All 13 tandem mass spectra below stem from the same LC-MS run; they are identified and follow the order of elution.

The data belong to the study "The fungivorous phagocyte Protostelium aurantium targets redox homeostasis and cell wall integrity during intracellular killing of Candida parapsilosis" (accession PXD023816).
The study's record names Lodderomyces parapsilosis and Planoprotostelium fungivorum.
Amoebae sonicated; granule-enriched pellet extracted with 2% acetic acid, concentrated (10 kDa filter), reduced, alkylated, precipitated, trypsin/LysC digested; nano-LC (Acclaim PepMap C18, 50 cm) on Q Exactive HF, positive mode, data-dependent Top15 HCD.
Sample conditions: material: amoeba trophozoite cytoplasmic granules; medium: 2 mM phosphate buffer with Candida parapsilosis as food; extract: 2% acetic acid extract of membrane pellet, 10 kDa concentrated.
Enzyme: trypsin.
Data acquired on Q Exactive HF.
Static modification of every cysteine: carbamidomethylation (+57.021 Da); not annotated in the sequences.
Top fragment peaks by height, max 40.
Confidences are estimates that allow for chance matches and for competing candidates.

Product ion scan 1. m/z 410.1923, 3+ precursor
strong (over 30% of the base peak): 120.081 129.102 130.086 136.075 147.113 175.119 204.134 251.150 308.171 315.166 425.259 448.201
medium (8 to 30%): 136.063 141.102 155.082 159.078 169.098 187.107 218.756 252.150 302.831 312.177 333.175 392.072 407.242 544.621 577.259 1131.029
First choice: LHGVCDVDEGK
Probability correct: 0.99
Other contenders: none in contention
Modifications: only the fixed ones | Calculated monoisotopic mass: 1227.5554 Da | Intensity explained: 49% | Bond coverage: 7 of 10 | Neutral mass: 1227.555 Da | Order taken from the database: L1-H2, C5-V7
Matched peaks:
129.10: y1-H2O
130.09: y1-NH3
147.11: y1
187.11: y2-NH3
204.13: y2
251.15: b2
308.17: b3
315.17: y3-H2O
333.18: y3
407.24: b4
448.20: y4

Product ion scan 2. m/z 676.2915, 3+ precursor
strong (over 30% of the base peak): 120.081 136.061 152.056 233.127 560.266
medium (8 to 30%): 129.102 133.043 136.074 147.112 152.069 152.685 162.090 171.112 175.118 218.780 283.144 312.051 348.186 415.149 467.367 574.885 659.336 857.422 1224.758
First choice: AGFSQGCTSCNPTVPDSNK
Probability correct: 0.90
Other contenders: none in contention
Modifications: only the fixed ones | Calculated monoisotopic mass: 2025.8520 Da | Intensity explained: 48% | Bond coverage: 4 of 18 | Neutral mass: 2025.853 Da | Order taken from the database: A1-T13, P15-D16, S17-N18
Matched peaks:
120.08: immonium F
129.10: y1-H2O
133.04: immonium C(cam)
147.11: y1
348.19: y3
560.27: y5
659.34: y6

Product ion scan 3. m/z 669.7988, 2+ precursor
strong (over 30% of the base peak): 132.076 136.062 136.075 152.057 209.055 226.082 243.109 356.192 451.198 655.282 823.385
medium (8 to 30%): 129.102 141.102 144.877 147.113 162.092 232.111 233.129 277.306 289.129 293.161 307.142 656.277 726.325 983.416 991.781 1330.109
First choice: NQLCPAGFGSCK
Probability correct: 0.99
Other contenders: none in contention
Modifications: only the fixed ones | Calculated monoisotopic mass: 1337.5856 Da | Intensity explained: 50% | Bond coverage: 8 of 11 | Neutral mass: 1337.583 Da | Order taken from the database: N1-Q2, G7-F8, G9-S10
Matched peaks:
129.10: y1-H2O
147.11: y1
226.08: b2-NH3
243.11: b2
307.14: y2
356.19: b3
451.20: y4
655.28: y6
726.33: y7
823.39: y8
983.42: y9

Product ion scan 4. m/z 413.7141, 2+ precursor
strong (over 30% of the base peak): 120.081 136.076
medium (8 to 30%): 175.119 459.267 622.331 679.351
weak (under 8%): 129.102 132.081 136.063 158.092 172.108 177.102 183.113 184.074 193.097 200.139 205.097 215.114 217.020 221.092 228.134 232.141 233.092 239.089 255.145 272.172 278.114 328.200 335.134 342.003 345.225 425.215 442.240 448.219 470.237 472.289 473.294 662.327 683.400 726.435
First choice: FGYNLGR
Probability correct: 0.99
Other contenders: none in contention
Modifications: none | Calculated monoisotopic mass: 825.4133 Da | Intensity explained: 88% | Bond coverage: 6 of 6 | Neutral mass: 825.414 Da | Order taken from the database: none
Matched peaks:
120.08: immonium F
136.08: immonium Y
158.09: y1-NH3
175.12: y1
177.10: a2
193.10: GY-CO internal
200.14: NL-CO internal
205.10: b2
215.11: y2-NH3
221.09: GY internal
228.13: NL internal
232.14: y2
278.11: YN internal
328.20: y3-NH3
335.13: GYN internal
345.23: y3
442.24: y4-NH3
448.22: GYNL internal
459.27: y4
622.33: y5
662.33: y6-NH3
679.35: y6

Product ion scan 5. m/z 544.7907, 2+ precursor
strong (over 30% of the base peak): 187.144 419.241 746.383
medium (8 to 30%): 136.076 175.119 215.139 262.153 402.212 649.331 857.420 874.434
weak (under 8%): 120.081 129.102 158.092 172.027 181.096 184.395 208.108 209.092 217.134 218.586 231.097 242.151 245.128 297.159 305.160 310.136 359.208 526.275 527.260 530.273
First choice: TLQPTEPFR
Probability correct: 0.99
Other contenders: none in contention
Modifications: none | Calculated monoisotopic mass: 1087.5662 Da | Intensity explained: 79% | Bond coverage: 5 of 8 | Neutral mass: 1087.567 Da | Order taken from the database: T1-L2, T5-E6, P7-F8
Matched peaks:
120.08: immonium F
158.09: y1-NH3
175.12: y1
187.14: a2
215.14: b2
217.13: PF-CO internal
231.10: TE internal
242.15: LQ internal
245.13: PF internal
305.16: y2-NH3
402.21: y3-NH3
419.24: y3
530.27: y4-H2O
649.33: y5
746.38: y6
857.42: y7-NH3

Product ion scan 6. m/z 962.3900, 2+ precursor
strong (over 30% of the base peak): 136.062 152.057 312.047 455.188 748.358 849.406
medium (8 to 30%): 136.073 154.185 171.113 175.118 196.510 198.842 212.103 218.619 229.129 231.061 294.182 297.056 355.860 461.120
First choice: LGDDDDDDDVTPNQDFK
Probability correct: 0.90
Other contenders: none in contention
Modifications: none | Calculated monoisotopic mass: 1922.7654 Da | Intensity explained: 30% | Bond coverage: 4 of 16 | Neutral mass: 1922.765 Da | Order taken from the database: L1-G2, D3-V10, P12-D15, F16-K17
Matched peaks:
171.11: b2
294.18: y2
455.19: PNQD internal
748.36: y6
849.41: y7

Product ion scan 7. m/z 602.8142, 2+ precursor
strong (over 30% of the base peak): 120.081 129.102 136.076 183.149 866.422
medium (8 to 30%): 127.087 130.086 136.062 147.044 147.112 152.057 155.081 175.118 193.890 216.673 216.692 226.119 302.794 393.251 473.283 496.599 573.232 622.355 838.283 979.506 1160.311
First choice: AGPIEDTQFVK
Probability correct: 0.99
Other contenders: none in contention
Modifications: none | Calculated monoisotopic mass: 1203.6136 Da | Intensity explained: 35% | Bond coverage: 5 of 10 | Neutral mass: 1203.614 Da | Order taken from the database: A1-P3, E5-D6, T7-Q8, F9-V10
Matched peaks:
120.08: immonium F
129.10: y1-H2O
130.09: y1-NH3
147.11: y1
226.12: b3
393.25: y3
622.36: y5
866.42: y7
979.51: y8

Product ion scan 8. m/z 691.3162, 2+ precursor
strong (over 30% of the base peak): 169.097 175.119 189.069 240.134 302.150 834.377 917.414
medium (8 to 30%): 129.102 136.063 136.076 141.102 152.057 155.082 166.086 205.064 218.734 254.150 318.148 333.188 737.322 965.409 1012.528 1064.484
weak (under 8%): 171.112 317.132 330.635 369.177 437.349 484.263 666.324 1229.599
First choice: M[Oxidation]GLVMPSCSIDR
Probability correct: 0.99
Other contenders: none in contention
Modifications: oxidation on M1 | Calculated monoisotopic mass: 1380.6200 Da | Intensity explained: 40% | Bond coverage: 6 of 11 | Neutral mass: 1380.618 Da | Order taken from the database: M1-G2, S7-D11
Matched peaks:
175.12: y1
205.06: b2
254.15: b3-CH4SO
318.15: b3
737.32: y6
834.38: y7
965.41: y8
1064.48: y9

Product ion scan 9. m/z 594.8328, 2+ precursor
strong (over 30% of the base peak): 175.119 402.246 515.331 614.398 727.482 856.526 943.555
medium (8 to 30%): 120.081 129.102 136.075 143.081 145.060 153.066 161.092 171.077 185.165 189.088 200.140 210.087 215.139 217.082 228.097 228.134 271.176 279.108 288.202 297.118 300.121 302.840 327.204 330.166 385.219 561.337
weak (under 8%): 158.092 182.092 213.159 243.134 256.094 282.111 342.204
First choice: GSTSELVINLR
Probability correct: 0.99
Other contenders: none in contention
Modifications: none | Calculated monoisotopic mass: 1187.6510 Da | Intensity explained: 81% | Bond coverage: 9 of 10 | Neutral mass: 1187.651 Da | Order taken from the database: G1-S2
Matched peaks:
145.06: b2
158.09: y1-NH3
161.09: ST-CO internal
171.08: ST-H2O internal
175.12: y1
185.17: LV-CO internal
189.09: ST internal
200.14: IN-CO internal
213.16: LV internal
215.14: EL-CO internal
217.08: SE internal
228.10: b3-H2O
228.13: IN internal
243.13: EL internal
271.18: y2-NH3
288.20: y2
327.20: VIN internal
330.17: SEL internal
342.20: ELV internal
385.22: y3-NH3
402.25: y3
515.33: y4
614.40: y5
727.48: y6
856.53: y7
943.56: y8

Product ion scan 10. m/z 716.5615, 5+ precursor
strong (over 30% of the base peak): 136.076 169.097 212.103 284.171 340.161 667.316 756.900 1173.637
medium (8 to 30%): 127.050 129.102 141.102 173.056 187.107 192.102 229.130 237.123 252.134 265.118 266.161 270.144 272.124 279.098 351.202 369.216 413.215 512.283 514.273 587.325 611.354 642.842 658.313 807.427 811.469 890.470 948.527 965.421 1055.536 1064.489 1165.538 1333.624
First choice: GDVPATVTDKGDGLYDVVYTPNQPGAHTVVVEHK
Probability correct: 0.90
Other contenders: none in contention
Modifications: none | Calculated monoisotopic mass: 3577.7689 Da | Intensity explained: 74% | Bond coverage: 11 of 33 | Neutral mass: 3577.771 Da | Order taken from the database: G1-D2, P4-Y19, P21-Q23, P24-A26, T28-V29, H33-K34
Matched peaks:
129.10: y1-H2O
136.08: immonium Y
141.10: PA-CO internal
169.10: PA internal
173.06: b2
212.10: PN internal
237.12: YT-CO internal
252.13: PAT-H2O internal
265.12: YT internal
266.16: y2-H2O
270.14: PAT internal
272.12: b3
279.10: YD internal
284.17: y2
340.16: PNQ internal
369.22: VPAT internal
413.22: y3
512.28: y4
587.33: y11++
611.35: y5
642.84: y12-NH3++
756.90: y14++
807.43: y15++
811.47: y7
948.53: y8
1173.64: y11

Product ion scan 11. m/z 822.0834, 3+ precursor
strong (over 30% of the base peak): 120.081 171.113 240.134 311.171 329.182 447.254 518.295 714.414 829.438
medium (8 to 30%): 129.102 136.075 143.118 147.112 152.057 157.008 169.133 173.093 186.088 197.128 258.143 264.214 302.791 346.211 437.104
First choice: VAVSAFGATEFPTTANADPVATAQK
Probability correct: 0.90
Other contenders: none in contention
Modifications: none | Calculated monoisotopic mass: 2463.2282 Da | Intensity explained: 76% | Bond coverage: 7 of 24 | Neutral mass: 2463.228 Da | Order taken from the database: V1-A2, V3-A17, P19-V20, A23-Q24
Matched peaks:
120.08: immonium F
129.10: y1-H2O
143.12: a2
147.11: y1
169.13: PV-CO internal
171.11: b2
173.09: AT internal
186.09: AN internal
197.13: PV internal
258.14: y2-NH3
329.18: y3-NH3
346.21: y3
447.25: y4
518.30: y5
714.41: y7
829.44: y8

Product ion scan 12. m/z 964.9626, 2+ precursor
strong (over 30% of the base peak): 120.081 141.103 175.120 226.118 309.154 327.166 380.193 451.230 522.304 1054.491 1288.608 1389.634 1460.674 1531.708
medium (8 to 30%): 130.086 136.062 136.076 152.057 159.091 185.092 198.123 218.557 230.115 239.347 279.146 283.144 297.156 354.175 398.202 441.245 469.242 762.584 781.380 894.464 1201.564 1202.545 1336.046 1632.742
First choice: APQTAATSFCLSGDFLSR
Probability correct: 0.99
Other contenders: none in contention
Modifications: only the fixed ones | Calculated monoisotopic mass: 1927.9098 Da | Intensity explained: 80% | Bond coverage: 11 of 17 | Neutral mass: 1927.911 Da | Order taken from the database: A1-Q3, S12-D14, F15-S17
Matched peaks:
120.08: immonium F
141.10: a2
175.12: y1
198.12: PQ-CO internal
226.12: PQ internal
230.12: QT internal
279.15: b3-H2O
297.16: b3
309.15: PQT-H2O internal
327.17: PQT internal
380.19: b4-H2O
398.20: b4
441.25: a5
451.23: b5-H2O
469.24: b5
522.30: y4
781.38: y7
894.46: y8
1054.49: y9
1201.56: y10
1288.61: y11
1389.63: y12
1460.67: y13
1531.71: y14
1632.74: y15

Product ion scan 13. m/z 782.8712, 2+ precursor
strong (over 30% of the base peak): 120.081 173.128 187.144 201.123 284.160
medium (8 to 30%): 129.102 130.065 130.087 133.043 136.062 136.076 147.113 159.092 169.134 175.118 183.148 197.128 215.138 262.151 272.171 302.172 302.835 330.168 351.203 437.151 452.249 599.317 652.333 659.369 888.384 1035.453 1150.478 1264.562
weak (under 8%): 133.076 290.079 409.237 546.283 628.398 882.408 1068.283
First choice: SLTIDFCEFTGFK
Probability correct: 0.99
Other contenders: none in contention
Modifications: only the fixed ones | Calculated monoisotopic mass: 1563.7279 Da | Intensity explained: 73% | Bond coverage: 9 of 12 | Neutral mass: 1563.728 Da | Order taken from the database: S1-L2, C7-E8, G11-F12
Matched peaks:
120.08: immonium F
129.10: y1-H2O
130.09: y1-NH3
133.04: immonium C(cam)
147.11: y1
173.13: a2
187.14: LT-CO internal
197.13: LT-H2O internal
201.12: b2
215.14: LT internal
284.16: b3-H2O
290.08: CE internal
302.17: b3
330.17: TID internal
351.20: y3
437.15: FCE internal
452.25: y4
599.32: y5
888.38: y7
1035.45: y8
1150.48: y9